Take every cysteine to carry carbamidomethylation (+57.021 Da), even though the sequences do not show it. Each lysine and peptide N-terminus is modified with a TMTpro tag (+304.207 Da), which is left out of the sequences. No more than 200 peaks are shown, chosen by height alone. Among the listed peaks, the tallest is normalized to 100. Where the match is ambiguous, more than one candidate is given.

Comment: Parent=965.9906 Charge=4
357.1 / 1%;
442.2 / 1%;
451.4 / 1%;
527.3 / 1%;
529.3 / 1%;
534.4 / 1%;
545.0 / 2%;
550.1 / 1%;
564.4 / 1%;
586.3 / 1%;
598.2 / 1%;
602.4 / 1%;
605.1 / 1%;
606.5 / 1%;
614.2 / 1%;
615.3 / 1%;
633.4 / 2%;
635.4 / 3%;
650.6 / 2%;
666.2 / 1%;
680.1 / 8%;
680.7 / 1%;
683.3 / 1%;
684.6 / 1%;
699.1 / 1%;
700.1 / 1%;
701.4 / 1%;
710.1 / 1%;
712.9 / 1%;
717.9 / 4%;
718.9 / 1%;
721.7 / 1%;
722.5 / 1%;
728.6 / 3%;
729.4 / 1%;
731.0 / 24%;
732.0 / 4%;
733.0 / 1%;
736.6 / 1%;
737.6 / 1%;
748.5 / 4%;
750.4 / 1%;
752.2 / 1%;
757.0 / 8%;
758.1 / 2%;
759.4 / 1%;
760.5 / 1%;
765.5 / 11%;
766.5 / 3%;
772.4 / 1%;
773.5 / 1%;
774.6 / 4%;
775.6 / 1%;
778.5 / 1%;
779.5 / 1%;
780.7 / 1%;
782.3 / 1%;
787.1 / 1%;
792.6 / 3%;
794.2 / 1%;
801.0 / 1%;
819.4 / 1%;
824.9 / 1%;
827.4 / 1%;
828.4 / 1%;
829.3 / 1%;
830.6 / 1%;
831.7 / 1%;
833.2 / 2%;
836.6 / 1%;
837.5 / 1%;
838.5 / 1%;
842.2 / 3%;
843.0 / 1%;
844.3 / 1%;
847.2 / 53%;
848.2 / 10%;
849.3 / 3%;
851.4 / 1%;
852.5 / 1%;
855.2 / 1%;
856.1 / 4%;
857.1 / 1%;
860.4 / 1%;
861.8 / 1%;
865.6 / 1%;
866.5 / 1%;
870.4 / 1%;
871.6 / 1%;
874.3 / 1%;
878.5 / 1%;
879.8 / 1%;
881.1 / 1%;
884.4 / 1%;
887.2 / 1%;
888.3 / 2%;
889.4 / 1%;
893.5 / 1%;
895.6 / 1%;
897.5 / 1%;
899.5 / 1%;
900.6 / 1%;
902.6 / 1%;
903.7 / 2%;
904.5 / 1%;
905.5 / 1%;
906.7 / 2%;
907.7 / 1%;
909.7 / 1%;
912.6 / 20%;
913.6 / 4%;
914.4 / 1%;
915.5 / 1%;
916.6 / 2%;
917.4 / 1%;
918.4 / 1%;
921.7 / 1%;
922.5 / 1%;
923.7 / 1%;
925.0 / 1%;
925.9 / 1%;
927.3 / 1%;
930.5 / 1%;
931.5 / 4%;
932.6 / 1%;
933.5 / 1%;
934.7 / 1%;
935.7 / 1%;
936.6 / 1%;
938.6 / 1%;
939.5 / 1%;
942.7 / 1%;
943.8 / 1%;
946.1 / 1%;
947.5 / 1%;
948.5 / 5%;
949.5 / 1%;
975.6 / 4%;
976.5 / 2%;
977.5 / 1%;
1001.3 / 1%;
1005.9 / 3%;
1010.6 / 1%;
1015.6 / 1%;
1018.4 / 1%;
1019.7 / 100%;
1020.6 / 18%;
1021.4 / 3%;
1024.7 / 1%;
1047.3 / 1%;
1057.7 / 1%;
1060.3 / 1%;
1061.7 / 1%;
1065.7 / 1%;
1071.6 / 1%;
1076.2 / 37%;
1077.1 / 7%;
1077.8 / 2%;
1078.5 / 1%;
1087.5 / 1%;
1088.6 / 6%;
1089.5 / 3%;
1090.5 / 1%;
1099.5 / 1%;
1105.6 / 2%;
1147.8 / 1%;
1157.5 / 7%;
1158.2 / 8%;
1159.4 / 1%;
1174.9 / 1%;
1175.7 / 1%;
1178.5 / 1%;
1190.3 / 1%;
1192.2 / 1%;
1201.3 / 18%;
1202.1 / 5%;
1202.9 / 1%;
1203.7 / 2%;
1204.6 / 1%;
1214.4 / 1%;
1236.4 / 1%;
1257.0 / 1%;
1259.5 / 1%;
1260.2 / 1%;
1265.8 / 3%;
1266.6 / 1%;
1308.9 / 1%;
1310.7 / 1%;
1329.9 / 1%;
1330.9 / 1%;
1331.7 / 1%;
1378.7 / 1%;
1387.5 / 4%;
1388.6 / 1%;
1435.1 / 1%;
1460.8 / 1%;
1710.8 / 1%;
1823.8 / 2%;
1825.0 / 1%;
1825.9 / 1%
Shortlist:
1. NDVDVQIDQESYLPEDIAGGVEIYN(deam)GDRK - tentative, 60%
Fragment matches:
m/z 728.6: y10++
m/z 757.0: y11++ +G
m/z 792.6: y12++ +A
m/z 906.7: y14++ +DI
m/z 1019.7: y16++ +PE
m/z 1076.2: y17++ +L
m/z 717.9: y17+++
m/z 1157.5: y18++ +Y
m/z 1201.3: y19++ +S
m/z 1265.8: y20++ +E
m/z 1387.5: y22++ +DQ
m/z 633.4: b3 +NDV
m/z 748.5: b4 +D
m/z 975.6: b6 +VQ
m/z 1088.6: b7 +I
m/z 731.0: b10++ +DQE
m/z 1823.8: b13 +SYL
m/z 912.6: b13++
m/z 765.5: b11-H2O++
m/z 847.2: b5 or b12-H2O++
m/z 976.5: b6 M+1
m/z 1089.5: b7 M+1
m/z 1825.0: b13 M+1

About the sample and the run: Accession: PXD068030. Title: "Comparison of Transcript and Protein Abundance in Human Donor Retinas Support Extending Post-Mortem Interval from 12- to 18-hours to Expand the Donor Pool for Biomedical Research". The material is from Homo sapiens. Sample conditions: material: retina (macular punch inferior to fovea); mixed in multiplex: post-mortem interval 12 h and 18 h, 7 donors; fraction: high pH fraction 20% acetonitrile. Digestion enzyme: trypsin. Fragment spectra were generated by CID and measured on Orbitrap Eclipse. Fragment masses are of low resolution, good to about 0.5 m/z.